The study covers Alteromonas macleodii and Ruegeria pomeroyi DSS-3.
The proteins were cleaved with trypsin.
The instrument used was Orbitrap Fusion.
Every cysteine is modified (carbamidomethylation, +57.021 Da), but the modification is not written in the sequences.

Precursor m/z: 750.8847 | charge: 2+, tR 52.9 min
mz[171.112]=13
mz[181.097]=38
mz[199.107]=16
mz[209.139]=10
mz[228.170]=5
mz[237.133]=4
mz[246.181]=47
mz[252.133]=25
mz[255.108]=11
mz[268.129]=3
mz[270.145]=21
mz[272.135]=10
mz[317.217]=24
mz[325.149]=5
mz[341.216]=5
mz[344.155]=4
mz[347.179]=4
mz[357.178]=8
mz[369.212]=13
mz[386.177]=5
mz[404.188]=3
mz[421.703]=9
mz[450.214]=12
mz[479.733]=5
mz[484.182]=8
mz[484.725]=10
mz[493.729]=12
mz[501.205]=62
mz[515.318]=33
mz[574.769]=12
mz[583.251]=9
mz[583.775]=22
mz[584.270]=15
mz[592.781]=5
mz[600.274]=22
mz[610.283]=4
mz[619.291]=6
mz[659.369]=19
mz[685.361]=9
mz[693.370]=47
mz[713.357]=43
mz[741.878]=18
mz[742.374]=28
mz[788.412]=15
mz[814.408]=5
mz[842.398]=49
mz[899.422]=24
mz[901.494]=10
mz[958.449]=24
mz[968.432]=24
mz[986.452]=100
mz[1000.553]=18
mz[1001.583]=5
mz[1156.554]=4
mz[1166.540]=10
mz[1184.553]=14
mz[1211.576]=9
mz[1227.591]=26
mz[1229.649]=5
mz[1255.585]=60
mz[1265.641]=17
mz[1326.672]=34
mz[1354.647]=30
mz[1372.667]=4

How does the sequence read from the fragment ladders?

Taking the precursor at m/z 750.8847 with its charge of 2+, we get a neutral mass of 1499.755 Da.

y series, C-terminal end first, starting from the mass of water plus a proton (19.018):
y2 246.181: +227.163 = possibly K + V
y3 317.217: +71.036 = A
y5 515.318: +198.101 = possibly P + T
y7 659.369: +144.051 = possibly G + S
y8 788.412: +129.043 = E
y9 901.494: +113.082 = L/I
y10 1000.553: +99.059 = V
The whole peptide (MH+) lies 500.21 above the last y ion, matching an unresolved gap

Stepping through the b ions from the N-terminus, beginning from a proton (1.007):
b2 272.135: +271.128 = possibly D + R
b? 386.177: +114.042 = a gap consistent with N, or G + G
b? 501.205: +115.028 = D
b? 600.274: +99.069 = V
b? 713.357: +113.083 = L/I
b? 842.398: +129.041 = E
b? 899.422: +57.024 = G
b? 986.452: +87.030 = S
b? 1184.553: +198.101 = possibly P + T
b? 1255.585: +71.032 = A
b? 1354.647: +99.062 = V
From the last b ion to the whole peptide (MH+, less water): 128.10 = K

These steps get as far as (271.128 Da)(114.042 Da)DVLEGS(198.101 Da)AVK, leaving the gaps open. Each L may be isoleucine.

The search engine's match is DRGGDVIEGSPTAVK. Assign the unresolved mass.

DR accounts for the 271.128 gap (calc. 271.128).
GG accounts for the 114.042 gap (calc. 114.043).
PT accounts for the 198.101 gap (calc. 198.100).
The peptide's calculated mass is 1499.758 Da.

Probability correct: 99%
Fragment matches: internal-AV 171.112; internal-PT-H2O 181.097; internal-PT 199.107; y2-H2O+ 228.170; y2+ 246.181; internal-PTA-H2O 252.133; b2-NH3+ 255.108; internal-PTA 270.145; b2+ 272.135; y3+ 317.217; b7++ 357.178; internal-PTAV 369.212; b4+ 386.177; b8++ 421.703; b9++ 450.214; b5-NH3+ 484.182; b10-H2O++ 484.725; b10++ 493.729; b5+ 501.205; y5+ 515.318; b6-NH3+ 583.251; b12-H2O++ 583.775; b12-NH3++ 584.270; b12++ 592.781; b6+ 600.274; b13-H2O++ 619.291; y7+ 659.369; a7+ 685.361; y14++ 693.370; b7+ 713.357; precursor-H2O++ 741.878; precursor-NH3++ 742.374; y8+ 788.412; a8+ 814.408; b8+ 842.398; b9+ 899.422; y9+ 901.494; b10-H2O+ 968.432; b10+ 986.452; y10+ 1000.553; a12+ 1156.554; b12-H2O+ 1166.540; b12+ 1184.553; a13+ 1227.591; y13+ 1229.649; b13+ 1255.585; b14+ 1354.647